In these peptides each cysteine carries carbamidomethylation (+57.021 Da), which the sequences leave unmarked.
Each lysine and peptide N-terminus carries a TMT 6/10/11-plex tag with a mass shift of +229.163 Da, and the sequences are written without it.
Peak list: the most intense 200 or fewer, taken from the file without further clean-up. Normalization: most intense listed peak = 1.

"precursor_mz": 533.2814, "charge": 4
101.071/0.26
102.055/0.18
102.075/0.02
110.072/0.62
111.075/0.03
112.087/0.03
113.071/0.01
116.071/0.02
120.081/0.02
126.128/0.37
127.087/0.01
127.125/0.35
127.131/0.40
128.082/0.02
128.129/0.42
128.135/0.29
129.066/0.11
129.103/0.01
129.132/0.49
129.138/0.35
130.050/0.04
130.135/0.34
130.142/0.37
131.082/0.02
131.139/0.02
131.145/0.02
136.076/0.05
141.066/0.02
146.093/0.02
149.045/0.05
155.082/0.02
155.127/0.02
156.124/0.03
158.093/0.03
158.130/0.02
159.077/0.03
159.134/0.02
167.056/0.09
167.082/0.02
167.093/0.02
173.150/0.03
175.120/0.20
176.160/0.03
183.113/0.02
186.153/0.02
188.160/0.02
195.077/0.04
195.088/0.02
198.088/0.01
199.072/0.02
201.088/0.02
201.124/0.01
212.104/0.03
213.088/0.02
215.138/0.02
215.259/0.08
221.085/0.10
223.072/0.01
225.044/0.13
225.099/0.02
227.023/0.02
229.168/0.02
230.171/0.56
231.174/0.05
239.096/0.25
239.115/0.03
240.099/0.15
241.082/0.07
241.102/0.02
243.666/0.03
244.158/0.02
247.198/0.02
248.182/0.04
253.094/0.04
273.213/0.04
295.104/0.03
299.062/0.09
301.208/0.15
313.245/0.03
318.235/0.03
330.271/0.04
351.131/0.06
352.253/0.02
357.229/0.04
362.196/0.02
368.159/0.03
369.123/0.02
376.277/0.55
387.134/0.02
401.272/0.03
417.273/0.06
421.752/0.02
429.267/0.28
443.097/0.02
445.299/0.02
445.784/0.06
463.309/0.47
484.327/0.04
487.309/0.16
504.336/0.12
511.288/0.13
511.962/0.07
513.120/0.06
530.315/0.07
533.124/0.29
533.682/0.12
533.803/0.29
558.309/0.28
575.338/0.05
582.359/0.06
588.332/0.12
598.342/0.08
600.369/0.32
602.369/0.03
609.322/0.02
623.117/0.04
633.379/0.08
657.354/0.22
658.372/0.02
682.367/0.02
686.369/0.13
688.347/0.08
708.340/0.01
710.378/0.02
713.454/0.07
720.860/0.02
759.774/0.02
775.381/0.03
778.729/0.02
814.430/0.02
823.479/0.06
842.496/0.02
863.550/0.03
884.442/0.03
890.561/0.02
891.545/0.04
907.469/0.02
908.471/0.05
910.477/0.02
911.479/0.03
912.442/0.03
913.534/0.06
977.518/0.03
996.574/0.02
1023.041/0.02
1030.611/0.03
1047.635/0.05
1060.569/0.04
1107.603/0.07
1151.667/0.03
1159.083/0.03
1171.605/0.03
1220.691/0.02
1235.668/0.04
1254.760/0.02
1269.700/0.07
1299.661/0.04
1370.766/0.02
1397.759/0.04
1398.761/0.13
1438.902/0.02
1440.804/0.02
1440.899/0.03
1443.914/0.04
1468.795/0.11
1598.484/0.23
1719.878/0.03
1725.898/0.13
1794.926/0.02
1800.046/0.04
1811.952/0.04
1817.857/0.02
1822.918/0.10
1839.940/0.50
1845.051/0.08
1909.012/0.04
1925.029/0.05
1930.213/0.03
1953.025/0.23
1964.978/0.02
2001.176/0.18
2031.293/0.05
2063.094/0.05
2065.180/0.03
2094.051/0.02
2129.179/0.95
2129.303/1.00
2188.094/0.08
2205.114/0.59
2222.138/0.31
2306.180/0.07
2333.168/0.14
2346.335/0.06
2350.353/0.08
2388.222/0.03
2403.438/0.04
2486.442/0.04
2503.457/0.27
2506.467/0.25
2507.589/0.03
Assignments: y1 376.277; y2 463.309; y3 600.369; y4 713.454; y4++ 357.229; y5 842.496; y5++ 421.752; y6 913.534; y7 1060.569; b1 301.208; b2 429.267; b3 558.309; b4 686.369; b5 814.430; y2-H2O 445.299; y3-H2O 582.359; y7-CH4SO 996.574; y8-NH3 1171.605; y9-NH3 1299.661; a1 273.213; a2 401.272; a3 530.315; a4 658.372; imm(Q) 101.071; imm(E) 102.055; imm(H) 110.072; cleaved tag 230.171; reporter 126.128; reporter 127.125; reporter 127.131; reporter 128.129; reporter 128.135; reporter 129.132; reporter 129.138; reporter 130.135; reporter 130.142; reporter 131.139; reporter 131.145; imm(Q) iso1 102.075; imm(H) iso1 111.075; cleaved tag iso1 231.174
Possible identities:
1. AQEQQQQM[+15.9949]AELHSK: 99%
Molecular formula: C83[13C]8H150N24[15N]2O30S | Error: +1.1 ppm | Stretches of unproven order: none

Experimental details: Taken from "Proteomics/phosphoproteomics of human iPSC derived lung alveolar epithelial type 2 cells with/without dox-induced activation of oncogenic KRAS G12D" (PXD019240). The sample comes from Homo sapiens. Sample details: strain: iPSC line with NKX2-1 GFP and SFTPC tdTomato reporters; material: iPSC-derived alveolar epithelial type 2 cells; genotype: doxycycline-inducible KRAS G12D in AAVS1; extract: whole proteome; tmt mix: doxycycline vs vehicle. Proteins were cut into peptides with trypsin. Tandem mass spectra were obtained on Q Exactive HF-X. Peaks come from MaxQuant's processed lists, in which most multiply charged fragments are given as 1+.